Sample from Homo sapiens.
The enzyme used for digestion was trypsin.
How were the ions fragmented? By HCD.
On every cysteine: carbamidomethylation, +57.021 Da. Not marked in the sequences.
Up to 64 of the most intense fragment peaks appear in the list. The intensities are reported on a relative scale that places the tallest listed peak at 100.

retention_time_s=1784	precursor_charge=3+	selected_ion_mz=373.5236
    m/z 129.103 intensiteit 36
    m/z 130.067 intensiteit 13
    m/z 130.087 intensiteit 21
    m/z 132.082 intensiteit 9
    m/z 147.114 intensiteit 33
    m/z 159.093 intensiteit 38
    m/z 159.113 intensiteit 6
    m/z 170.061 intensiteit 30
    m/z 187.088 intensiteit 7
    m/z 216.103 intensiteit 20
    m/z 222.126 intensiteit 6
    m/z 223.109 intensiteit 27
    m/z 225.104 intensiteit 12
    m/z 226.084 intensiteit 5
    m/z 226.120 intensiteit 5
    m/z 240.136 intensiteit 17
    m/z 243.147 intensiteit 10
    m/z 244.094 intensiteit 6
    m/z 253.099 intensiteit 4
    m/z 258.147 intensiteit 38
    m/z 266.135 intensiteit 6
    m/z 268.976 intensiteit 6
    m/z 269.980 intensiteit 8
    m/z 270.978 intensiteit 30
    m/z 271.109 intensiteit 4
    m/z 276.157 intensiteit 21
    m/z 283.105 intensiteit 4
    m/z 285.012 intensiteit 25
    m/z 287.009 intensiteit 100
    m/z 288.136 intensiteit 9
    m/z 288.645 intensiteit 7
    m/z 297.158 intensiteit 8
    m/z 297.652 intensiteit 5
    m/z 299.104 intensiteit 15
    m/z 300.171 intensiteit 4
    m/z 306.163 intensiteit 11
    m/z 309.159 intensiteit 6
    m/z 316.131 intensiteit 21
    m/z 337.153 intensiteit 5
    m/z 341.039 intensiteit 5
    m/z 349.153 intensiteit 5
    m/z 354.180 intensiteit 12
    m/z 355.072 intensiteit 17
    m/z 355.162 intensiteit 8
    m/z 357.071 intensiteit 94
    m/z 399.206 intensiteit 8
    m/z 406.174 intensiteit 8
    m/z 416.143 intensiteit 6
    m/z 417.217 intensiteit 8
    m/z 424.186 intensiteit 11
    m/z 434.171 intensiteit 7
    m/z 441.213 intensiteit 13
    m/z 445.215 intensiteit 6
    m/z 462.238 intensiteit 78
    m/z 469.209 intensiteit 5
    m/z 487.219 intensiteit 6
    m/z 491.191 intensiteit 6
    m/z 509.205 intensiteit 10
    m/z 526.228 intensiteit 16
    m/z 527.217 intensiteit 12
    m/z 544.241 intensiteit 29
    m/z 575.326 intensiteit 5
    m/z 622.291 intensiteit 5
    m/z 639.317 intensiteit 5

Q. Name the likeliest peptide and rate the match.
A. KNEDGLWEK (prob. 99%)

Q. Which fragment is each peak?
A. 147.114 (y1), 276.157 (y2), 462.238 (y3), 575.326 (y4), 243.147 (b2), 487.219 (b4), 544.241 (b5), 129.103 (y1-H2O), 130.087 (y1-NH3), 258.147 (y2-H2O), 445.215 (y3-NH3), 223.109 (y3-NH3 2+), 226.120 (b2-NH3), 354.180 (b3-H2O), 355.162 (b3-NH3), 469.209 (b4-H2O), 526.228 (b5-H2O), 527.217 (b5-NH3), 639.317 (b6-H2O), 416.143 (NEDG internal), 159.093 (imm(W))

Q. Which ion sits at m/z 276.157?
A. The peak at m/z 276.157 is assigned to y2, which represents the last 2 residues (EK), charge 1+.